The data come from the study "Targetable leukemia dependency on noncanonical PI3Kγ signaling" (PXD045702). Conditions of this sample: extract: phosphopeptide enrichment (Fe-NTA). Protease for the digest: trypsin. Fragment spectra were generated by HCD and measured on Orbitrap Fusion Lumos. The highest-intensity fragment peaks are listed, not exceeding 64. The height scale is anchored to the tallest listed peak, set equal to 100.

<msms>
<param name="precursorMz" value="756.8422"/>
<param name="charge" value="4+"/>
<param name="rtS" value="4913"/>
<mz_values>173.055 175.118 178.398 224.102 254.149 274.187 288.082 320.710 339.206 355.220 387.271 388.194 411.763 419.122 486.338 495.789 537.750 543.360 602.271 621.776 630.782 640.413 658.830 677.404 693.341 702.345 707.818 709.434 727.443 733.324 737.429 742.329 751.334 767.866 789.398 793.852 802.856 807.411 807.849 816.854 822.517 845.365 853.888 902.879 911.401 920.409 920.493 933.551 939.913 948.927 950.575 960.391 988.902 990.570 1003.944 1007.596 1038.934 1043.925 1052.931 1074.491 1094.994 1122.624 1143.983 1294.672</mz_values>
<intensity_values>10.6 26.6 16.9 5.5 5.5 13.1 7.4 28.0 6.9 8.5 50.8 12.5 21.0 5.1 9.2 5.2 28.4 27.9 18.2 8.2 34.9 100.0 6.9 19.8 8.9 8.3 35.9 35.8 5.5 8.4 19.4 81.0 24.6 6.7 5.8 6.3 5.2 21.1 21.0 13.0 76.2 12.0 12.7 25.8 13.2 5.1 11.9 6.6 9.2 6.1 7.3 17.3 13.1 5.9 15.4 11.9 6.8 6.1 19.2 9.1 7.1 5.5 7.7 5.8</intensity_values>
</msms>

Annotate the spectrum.
internal GD: 173.06
y1: 175.12
internal PGV: 254.15
y2: 274.19
internal GDD: 288.08
y6²⁺: 320.71
b3-H3PO4²⁺: 339.21
y7-H3PO4²⁺: 355.22
y3: 387.27
b3²⁺: 388.19
y8-H3PO4²⁺: 411.76
internal MGDD: 419.12
y4: 486.34
b6²⁺: 537.75
y5: 543.36
b7²⁺: 602.27
b8-H2O²⁺: 621.78
b8²⁺: 630.78
y6: 640.41
b10-H3PO4²⁺: 658.83
b3-H3PO4: 677.40
b11-H3PO4²⁺: 702.35
b10²⁺: 707.82
y7-H3PO4: 709.43
b11-H2O²⁺: 742.33
b11²⁺: 751.33
b12-H3PO4²⁺: 767.87
y7-H2O: 789.40
y7: 807.41
b12-H2O²⁺: 807.85
b12²⁺: 816.85
y8-H3PO4: 822.52
b13²⁺: 845.37
b14-H3PO4²⁺: 853.89
b14²⁺: 902.88
y8: 920.49
b16-H3PO4²⁺: 939.91
y9-H3PO4: 950.58
b15²⁺: 960.39
b16²⁺: 988.90
b17-H3PO4²⁺: 1003.94
y10-H3PO4: 1007.60
b17-H2O²⁺: 1043.93
b17²⁺: 1052.93
b6: 1074.49
y11-H3PO4: 1122.62
b19-H3PO4²⁺: 1143.98
y13-H3PO4: 1294.67

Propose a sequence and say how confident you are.
(tmtpro)-FRS(ph)PSDEGPGSMGDDGQLS(ph)PGVLVR, 99%

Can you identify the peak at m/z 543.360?
Identity of m/z 543.360: y5 - the last 5 residues (GVLVR), charge 1+.

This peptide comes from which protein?
Mitogen-activated protein kinase kinase kinase kinase 1 (MAP4K1, Q92918), residues 403 to 427.

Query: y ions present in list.
y1, y2, y3, y4, y5, y6, y7 and y8.

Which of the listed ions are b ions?
b3, b6, b7, b8, b10, b11, b12, b13, b14, b15, b16 and b17.